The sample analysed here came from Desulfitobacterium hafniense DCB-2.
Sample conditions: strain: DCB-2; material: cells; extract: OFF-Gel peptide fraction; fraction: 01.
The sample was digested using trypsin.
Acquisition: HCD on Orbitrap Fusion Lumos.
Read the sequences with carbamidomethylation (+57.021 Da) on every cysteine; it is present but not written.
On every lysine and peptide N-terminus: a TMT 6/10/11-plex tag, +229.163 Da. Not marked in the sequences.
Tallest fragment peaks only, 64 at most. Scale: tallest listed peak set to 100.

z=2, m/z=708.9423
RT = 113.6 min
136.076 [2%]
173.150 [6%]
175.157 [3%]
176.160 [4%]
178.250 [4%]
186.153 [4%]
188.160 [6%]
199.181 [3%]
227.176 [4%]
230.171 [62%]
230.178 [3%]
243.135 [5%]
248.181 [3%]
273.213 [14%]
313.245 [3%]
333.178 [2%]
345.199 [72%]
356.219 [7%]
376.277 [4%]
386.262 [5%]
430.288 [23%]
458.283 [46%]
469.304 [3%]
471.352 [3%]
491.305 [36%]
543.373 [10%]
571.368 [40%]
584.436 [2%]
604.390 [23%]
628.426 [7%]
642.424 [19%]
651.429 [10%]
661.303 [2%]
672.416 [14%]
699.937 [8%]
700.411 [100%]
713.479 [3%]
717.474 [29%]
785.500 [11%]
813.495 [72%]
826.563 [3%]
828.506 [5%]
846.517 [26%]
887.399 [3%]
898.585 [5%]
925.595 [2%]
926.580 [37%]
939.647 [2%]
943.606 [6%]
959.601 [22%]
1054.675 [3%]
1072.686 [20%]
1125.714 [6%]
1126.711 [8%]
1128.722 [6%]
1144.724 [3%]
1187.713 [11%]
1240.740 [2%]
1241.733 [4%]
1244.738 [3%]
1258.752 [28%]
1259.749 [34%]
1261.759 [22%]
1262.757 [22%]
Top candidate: DLLELIKD
Confidence: 99%
Other contenders: none close
Chemical formula: C59[13C]8H115N11[15N]2O19; Theoretical neutral mass: 1415.8641 Da; Precursor mass error: +4.2 ppm; Share of listed intensity explained: 74%; Backbone bonds with an ion: 7 of 7; Protein match: Phosphoglucomutase (Dhaf_2815, B8FXC0); Position in protein: 568-575; Species: Desulfitobacterium hafniense; Precursor neutral mass: 1415.870 Da
Identified fragments:
mz,ion
199.181,internal-LL-CO
227.176,internal-LL
230.171,cleaved tag
243.135,internal-LE
345.199,b1
356.219,internal-LLE
430.288,a2
458.283,b2
469.304,internal-LLEL
471.352,internal-IK
491.305,y2
543.373,a3
571.368,b3
584.436,internal-LIK
604.390,y3
642.424,b7++
672.416,a4
699.937,parent-H2O++
700.411,b4
713.479,internal-ELIK
717.474,y4
785.500,a5
813.495,b5
828.506,y5-H2O
846.517,y5
898.585,a6
926.580,b6
959.601,y6
1054.675,y7-H2O
1072.686,y7